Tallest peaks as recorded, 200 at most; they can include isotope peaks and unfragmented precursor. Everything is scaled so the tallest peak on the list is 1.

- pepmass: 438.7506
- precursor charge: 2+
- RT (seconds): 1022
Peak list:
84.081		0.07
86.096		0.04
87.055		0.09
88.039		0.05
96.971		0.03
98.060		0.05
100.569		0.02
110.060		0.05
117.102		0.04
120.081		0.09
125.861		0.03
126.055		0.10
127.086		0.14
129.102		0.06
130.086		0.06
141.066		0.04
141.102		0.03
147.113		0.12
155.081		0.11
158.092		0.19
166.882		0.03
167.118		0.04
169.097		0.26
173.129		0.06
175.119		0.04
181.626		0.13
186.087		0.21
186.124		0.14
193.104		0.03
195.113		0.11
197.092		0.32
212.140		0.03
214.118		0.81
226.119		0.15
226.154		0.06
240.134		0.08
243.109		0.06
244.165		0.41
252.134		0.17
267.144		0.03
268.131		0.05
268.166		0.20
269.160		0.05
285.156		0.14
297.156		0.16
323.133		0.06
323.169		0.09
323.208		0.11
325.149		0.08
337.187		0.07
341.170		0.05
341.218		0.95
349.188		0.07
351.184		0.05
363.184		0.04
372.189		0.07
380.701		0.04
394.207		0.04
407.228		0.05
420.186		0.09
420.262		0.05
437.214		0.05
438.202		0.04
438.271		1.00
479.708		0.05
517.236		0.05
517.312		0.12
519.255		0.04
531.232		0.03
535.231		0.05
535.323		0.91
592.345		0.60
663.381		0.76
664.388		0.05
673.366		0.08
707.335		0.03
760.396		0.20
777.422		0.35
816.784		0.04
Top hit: VNAGPPPPK
Match confidence: 99%
PTMs: none
Calculated mass: 875.4865 Da
Explained intensity: 70%
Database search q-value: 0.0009
Marked peaks: 147.11 y1 +K, 244.17 y2 +P, 341.22 y3 +P, 535.32 y5 +PP, 268.17 y5 2+, 592.35 y6 +G, 663.38 y7 +A, 777.42 y8 +N, 214.12 b2 +VN, 285.16 b3 +A, 129.10 y1-H2O, 130.09 y1-NH3, 226.15 y2-H2O, 323.21 y3-H2O, 420.26 y4-H2O, 760.40 y8-NH3, 380.70 y8-NH3 2+, 197.09 b2-NH3, 267.14 b3-H2O, 268.13 b3-NH3, 325.15 b4-NH3, 519.26 b6-NH3, 186.12 a2, 127.09 internal GP-CO, 155.08 internal GP, 158.09 internal NA-CO, 167.12 internal PP-CO, 186.09 internal NA, 195.11 internal PP, 226.12 internal AGP, 243.11 internal NAG, 252.13 internal GPP, 323.17 internal AGPP, 349.19 internal GPPP, 84.08 immonium K-NH3, 87.06 immonium N, 664.39 y7 M+1

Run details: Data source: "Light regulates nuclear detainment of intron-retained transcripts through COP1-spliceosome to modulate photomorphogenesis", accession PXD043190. Derived from Arabidopsis thaliana. Proteins were proteolysed with trypsin. Spectra were recorded on Orbitrap Fusion using HCD fragmentation.